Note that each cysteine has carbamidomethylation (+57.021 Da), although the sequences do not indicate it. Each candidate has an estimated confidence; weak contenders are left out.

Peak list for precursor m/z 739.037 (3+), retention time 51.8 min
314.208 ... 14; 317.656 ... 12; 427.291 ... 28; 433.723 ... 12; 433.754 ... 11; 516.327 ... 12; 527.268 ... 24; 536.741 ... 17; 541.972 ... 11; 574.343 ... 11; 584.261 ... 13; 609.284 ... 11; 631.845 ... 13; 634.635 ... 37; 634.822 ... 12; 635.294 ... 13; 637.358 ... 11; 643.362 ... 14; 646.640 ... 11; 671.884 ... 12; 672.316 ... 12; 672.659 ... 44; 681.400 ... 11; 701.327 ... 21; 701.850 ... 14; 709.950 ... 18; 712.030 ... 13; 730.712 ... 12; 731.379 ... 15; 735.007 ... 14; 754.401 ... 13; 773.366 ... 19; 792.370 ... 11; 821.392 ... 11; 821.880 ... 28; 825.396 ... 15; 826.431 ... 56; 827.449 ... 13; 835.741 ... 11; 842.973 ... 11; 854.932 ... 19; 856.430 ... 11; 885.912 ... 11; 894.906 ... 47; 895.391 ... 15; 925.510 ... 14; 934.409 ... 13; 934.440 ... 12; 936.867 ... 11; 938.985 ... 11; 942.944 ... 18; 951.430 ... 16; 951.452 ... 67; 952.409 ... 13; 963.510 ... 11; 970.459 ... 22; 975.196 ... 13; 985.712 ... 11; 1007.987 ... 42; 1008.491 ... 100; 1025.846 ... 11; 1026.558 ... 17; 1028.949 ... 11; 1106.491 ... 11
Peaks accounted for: 314.208 -> b3, 427.291 -> b4, 527.268 -> y4, 634.635 -> y15+++, 634.822 -> y10++, 754.401 -> b7-CH4SO, 821.392 -> y13++, 826.431 -> y6, 885.912 -> y14-H2O++, 894.906 -> y14++, 925.510 -> y7, 942.944 -> y15-NH3++, 951.452 -> y15++, 1007.987 -> y16++, 1008.491 -> y16++ M+1, 1026.558 -> y8
Likeliest peptide: SIIIM[+15.9949]DEENQTVWLWHGK (confidence 0.99)
Modifications: oxidation on M5
Monoisotopic mass: 2214.0779 Da
Share of listed intensity explained: 43%
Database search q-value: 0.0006
Residues the ladder does not order: S1-I2, D6-E8, N9-Q10, W13-L14, W15-K18

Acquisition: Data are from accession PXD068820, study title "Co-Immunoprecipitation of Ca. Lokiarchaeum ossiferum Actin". Origin (species): Candidatus Lokiarchaeum ossiferum. Sample conditions: material: formaldehyde-crosslinked cell lysate; treatment: anti-Lokiactin antibody pull-down; extract: immunoprecipitation, on-bead digest. Proteins were proteolysed with trypsin. Mass spectrometer: timsTOF HT.